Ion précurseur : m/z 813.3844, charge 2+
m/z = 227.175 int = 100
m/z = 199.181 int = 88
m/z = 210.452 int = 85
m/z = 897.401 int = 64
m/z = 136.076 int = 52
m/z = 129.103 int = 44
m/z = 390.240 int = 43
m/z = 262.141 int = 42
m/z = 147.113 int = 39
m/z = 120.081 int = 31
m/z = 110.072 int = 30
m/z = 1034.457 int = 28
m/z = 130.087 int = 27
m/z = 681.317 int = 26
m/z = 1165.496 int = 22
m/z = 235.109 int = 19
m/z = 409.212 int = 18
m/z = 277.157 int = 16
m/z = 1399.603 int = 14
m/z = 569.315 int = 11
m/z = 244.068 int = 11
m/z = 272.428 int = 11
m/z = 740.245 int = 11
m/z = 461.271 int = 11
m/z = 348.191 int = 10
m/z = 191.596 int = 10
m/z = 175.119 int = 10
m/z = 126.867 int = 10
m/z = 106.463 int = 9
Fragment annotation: 147.113 -> y1 +K; 262.141 -> y2 +D; 409.212 -> y3 +F; 681.317 -> y6 +GNT; 897.401 -> y8 +TD; 1034.457 -> y9 +H; 1165.496 -> y10 +M; 1399.603 -> y12 +YA; 227.175 -> b2 +IL; 390.240 -> b3 +Y; 461.271 -> b4 +A; 129.103 -> y1-H2O; 130.087 -> y1-NH3; 199.181 -> a2; 235.109 -> internal-YA; 277.157 -> internal-LY; 348.191 -> internal-LYA; 110.072 -> imm(H); 120.081 -> imm(F); 136.076 -> imm(Y)
Possible peptides:
1) ILYAMHTDGNTFDK (0.99)
Mods: none; Molecular formula: C72H108N18O23S; Error: -0.8 ppm; Explained intensity: 81%; Source protein: DNA topoisomerase 4 subunit A (parC, Q45066); Position in protein: 47-60; Taxon: Bacillus subtilis; Measured neutral mass: 1624.754 Da; Residues whose order the peaks leave open: T7-D8, G9-T11

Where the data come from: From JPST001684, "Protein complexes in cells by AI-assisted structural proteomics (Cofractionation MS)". Sample source (organism): Bacillus subtilis subsp. subtilis str. 168. Recorded for this sample: strain: 168. Digested with trypsin. Measurements were performed with Q Exactive as the instrument.